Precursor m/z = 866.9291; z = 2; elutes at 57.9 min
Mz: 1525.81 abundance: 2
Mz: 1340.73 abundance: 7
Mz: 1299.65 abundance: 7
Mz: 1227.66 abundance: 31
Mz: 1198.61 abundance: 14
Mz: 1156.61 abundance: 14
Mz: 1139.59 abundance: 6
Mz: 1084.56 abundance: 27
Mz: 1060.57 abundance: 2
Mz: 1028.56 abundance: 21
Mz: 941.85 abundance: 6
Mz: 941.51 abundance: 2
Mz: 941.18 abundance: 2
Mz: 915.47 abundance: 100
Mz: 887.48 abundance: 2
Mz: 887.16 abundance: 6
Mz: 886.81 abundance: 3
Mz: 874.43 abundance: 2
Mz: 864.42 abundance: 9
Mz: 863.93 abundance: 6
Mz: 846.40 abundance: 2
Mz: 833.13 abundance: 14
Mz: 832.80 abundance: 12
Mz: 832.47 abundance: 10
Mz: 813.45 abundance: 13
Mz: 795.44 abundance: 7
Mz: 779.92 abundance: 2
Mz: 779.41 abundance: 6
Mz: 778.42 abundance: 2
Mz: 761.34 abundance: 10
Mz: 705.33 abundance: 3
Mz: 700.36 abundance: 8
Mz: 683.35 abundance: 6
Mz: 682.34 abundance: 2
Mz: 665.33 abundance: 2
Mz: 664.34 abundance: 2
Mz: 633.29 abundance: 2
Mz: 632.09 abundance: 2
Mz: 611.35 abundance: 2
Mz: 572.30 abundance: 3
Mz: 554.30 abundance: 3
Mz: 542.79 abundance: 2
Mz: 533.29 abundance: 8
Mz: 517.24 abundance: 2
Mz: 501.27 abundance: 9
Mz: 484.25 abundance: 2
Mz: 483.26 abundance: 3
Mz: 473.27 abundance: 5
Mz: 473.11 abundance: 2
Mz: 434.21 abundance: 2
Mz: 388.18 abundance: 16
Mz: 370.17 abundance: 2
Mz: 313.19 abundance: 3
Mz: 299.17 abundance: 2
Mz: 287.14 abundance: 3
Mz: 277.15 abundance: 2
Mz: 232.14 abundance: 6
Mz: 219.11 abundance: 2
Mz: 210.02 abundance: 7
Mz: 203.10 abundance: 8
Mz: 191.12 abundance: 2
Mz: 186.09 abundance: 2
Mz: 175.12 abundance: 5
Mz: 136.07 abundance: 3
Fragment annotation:
175.12  y1 +R
633.29  y5
761.34  y6 +Q
874.43  y7 +I
1084.56  y9 +PL
542.79  y9^2+
1198.61  y10 +N
1299.65  y11 +T
219.11  b2 +AF
434.21  b4 +NT
517.24  b5-18
191.12  a2
Rank 1: AFNTTNPLIQVEDDR
Certainty: 99%
Calculated monoisotopic mass: 1731.8428 Da | Intensity explained: 16% | Protein match: Glycogen phosphorylase (glgP, P73511) | Protein positions: 7-21 | Observed mass: 1731.844 Da | Termini: one end was not made by the enzyme

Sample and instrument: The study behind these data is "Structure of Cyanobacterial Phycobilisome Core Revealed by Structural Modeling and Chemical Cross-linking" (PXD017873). The sample comes from Synechocystis sp. PCC 6803 substr. GT-S. Conditions of this sample: treatment: BS3 chemical cross-linking. Enzyme: trypsin. The instrument in this experiment was Q Exactive HF.